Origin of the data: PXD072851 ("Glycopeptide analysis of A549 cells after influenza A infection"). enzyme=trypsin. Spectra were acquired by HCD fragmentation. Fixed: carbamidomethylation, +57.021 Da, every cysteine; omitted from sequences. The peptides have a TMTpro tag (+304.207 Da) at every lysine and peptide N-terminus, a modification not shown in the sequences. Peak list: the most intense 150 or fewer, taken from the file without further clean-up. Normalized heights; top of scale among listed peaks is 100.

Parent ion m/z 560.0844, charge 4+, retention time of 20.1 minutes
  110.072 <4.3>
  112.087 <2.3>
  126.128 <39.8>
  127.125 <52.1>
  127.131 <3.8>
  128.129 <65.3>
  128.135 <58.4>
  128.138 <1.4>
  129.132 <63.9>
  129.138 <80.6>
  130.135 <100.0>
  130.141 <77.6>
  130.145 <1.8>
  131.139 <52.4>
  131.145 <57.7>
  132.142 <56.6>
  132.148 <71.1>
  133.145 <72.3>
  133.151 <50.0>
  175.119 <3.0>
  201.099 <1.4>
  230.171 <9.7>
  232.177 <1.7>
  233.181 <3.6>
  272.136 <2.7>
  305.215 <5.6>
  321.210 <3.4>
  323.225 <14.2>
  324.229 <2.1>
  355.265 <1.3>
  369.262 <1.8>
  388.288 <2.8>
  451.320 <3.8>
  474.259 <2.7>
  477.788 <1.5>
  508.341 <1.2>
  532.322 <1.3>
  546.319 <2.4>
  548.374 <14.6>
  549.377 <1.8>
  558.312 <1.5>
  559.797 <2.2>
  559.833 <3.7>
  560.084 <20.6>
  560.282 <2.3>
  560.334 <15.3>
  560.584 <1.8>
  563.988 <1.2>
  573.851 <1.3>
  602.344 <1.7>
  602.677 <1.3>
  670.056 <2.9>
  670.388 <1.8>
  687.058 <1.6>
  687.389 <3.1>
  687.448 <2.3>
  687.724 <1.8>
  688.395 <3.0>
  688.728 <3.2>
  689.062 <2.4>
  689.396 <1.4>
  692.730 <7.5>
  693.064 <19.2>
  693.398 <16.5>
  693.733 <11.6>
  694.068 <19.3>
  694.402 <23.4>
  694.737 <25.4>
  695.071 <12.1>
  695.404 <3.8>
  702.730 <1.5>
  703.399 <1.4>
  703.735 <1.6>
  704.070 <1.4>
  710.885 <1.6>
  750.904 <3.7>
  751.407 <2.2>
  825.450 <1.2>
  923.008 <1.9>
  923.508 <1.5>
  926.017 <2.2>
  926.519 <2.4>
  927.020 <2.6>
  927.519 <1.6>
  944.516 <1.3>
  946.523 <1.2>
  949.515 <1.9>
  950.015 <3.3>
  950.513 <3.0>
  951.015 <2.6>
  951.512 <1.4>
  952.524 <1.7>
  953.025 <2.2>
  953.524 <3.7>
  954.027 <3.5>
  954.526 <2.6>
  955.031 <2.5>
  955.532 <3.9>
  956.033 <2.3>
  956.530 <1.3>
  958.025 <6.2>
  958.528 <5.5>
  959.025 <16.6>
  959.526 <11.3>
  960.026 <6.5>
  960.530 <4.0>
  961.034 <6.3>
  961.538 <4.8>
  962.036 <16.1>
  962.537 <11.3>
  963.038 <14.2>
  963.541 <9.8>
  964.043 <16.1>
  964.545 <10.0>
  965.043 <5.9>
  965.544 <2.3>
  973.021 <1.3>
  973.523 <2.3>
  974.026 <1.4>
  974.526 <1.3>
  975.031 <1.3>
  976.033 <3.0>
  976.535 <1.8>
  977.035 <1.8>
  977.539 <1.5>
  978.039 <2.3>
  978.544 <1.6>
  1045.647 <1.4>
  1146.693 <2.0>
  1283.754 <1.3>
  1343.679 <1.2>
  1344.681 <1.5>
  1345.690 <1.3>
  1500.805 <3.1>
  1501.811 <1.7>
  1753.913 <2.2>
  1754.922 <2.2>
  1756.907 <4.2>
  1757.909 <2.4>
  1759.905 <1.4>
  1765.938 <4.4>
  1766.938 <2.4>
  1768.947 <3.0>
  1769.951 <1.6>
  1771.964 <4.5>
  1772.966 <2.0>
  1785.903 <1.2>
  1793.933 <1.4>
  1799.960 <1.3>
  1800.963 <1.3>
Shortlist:
1) KCGHTNNLRPK | 99%
Modifications: only the fixed ones
Precursor error: +1.8 ppm
Bond coverage: 7 of 10
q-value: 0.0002
Taxon: Homo sapiens
Measured neutral mass: 2236.308 Da
Matched peaks:
mz,ion
451.320,y1
548.374,y2
1045.647,y6
1146.693,y7
573.851,y7++
1283.754,y8
1500.805,y10
750.904,y10++
369.262,b1++
477.788,b3++
546.319,b4++
710.885,b7++
474.259,b7+++
563.988,b9+++
687.448,y3-NH3
560.084,precursor++++
110.072,H immonium
112.087,R-NH3 immonium
305.215,whole tag
126.128,reporter ion
127.125,reporter ion
127.131,reporter ion
128.129,reporter ion
128.135,reporter ion
128.138,reporter ion
129.132,reporter ion
129.138,reporter ion
130.135,reporter ion
130.141,reporter ion
130.145,reporter ion
131.139,reporter ion
131.145,reporter ion
132.142,reporter ion
132.148,reporter ion
133.145,reporter ion
133.151,reporter ion
549.377,y2 isotope
560.334,precursor++++ isotope
560.584,precursor++++ 2nd isotope
751.407,y10++ isotope
1501.811,y10 isotope